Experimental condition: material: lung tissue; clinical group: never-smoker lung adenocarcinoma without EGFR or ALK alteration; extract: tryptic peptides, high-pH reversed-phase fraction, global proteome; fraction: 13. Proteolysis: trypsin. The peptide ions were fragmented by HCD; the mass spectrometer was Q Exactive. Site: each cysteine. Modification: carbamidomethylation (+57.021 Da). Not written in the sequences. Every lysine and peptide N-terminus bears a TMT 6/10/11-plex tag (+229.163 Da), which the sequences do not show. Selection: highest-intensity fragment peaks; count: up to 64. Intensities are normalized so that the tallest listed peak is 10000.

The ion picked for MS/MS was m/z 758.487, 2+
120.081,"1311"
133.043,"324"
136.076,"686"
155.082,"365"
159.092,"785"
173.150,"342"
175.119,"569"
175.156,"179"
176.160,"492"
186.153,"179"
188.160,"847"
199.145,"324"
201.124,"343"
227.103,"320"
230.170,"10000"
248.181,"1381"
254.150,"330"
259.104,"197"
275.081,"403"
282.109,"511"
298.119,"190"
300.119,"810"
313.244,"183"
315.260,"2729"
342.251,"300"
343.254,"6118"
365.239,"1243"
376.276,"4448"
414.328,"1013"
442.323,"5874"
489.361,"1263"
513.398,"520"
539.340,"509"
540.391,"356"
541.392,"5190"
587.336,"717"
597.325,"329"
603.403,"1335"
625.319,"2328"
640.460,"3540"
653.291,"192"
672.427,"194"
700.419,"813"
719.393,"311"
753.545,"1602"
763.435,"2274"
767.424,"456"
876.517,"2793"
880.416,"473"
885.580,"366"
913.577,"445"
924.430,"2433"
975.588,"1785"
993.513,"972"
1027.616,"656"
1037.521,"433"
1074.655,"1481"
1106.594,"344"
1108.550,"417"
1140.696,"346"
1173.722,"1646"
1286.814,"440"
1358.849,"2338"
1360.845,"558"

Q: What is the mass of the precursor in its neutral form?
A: First m/z − 1.00728, then × 2: 1514.959 Da.

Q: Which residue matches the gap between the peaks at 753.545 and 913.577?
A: Gap 160.032: cysteine (C) with carbamidomethylation, residue mass 160.031.

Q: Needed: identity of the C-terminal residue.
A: The residue is lysine (K).

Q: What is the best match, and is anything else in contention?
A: LVVVLCNLK
Assignment confidence: 0.99

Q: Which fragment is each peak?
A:
- y1, 376.28
- y2, 489.36
- y3, 603.40
- y4, 763.44
- y5, 876.52
- y6, 975.59
- y7, 1074.66
- y8, 1173.72
- b1, 343.25
- b2, 442.32
- b3, 541.39
- b4, 640.46
- b5, 753.55
- b6, 913.58
- b7, 1027.62
- b8, 1140.70
- a1, 315.26
- a2, 414.33
- a3, 513.40
- a6, 885.58
- int(VV), 199.15
- int(CN), 275.08
- imm(C(cam)), 133.04
- whole tag, 230.17

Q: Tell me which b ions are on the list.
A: b1, b2, b3, b4, b5, b6, b7 and b8.